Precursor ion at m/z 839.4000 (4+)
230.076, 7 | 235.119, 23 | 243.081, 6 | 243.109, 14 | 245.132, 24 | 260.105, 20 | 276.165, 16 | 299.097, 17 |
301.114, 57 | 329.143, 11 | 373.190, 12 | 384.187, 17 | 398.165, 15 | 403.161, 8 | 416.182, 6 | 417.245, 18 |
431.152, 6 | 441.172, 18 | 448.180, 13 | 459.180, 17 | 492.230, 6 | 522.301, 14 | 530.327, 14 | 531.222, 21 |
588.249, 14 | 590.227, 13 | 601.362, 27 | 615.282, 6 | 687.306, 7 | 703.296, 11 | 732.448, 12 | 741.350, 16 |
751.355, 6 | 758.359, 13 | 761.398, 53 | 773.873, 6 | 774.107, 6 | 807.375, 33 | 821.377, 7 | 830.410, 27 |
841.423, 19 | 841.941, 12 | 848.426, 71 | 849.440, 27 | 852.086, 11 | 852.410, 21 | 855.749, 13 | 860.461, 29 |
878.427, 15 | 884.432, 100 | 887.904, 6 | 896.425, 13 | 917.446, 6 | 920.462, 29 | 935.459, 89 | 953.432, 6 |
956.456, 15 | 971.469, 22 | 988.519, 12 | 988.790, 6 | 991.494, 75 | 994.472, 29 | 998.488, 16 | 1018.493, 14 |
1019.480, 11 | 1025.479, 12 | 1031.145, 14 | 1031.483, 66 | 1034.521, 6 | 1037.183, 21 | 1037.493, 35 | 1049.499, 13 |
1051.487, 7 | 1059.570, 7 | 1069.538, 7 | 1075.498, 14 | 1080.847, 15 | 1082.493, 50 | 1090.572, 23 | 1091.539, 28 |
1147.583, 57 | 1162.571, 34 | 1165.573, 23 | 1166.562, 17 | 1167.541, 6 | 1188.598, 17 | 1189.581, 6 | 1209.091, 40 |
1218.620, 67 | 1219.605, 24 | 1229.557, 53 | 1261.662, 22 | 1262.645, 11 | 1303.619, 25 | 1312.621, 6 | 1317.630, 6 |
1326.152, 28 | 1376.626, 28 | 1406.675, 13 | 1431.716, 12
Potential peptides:
1. IMQN(deam)TDPHSQEYVEHLKDEAQVC(cam)AIIER (50%)
2. IMQNTDPHSQEYVEHLKDEAQVC(cam)AIIER at M+1 (45%)
Either deamidation, or the instrument picked a heavier isotope.
Neutral mass: 3353.571 Da
Ion assignments under the best match:
417.245,y3
530.327,y4
601.362,y5
761.398,y6
860.461,y7
988.519,y8
1059.570,y9
1188.598,y10
1303.619,y11
1431.716,y12
841.423,y14^2+
1165.573,y19^2+
1209.091,y20^2+
852.086,y21^3+
1326.152,y22^2+
884.432,y22^3+
956.456,y24^3+
1037.493,y26^3+
245.132,b2
373.190,b3
1317.630,y22-17^2+
953.432,b16-18^2+
1075.498,b18-17^2+
329.143,internal EAQ

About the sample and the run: Derived from Homo sapiens. Experimental condition: material: cultured cells; medium: RPMI 1640 with 10% fetal calf serum. Digest: trypsin. Fragmentation | HCD.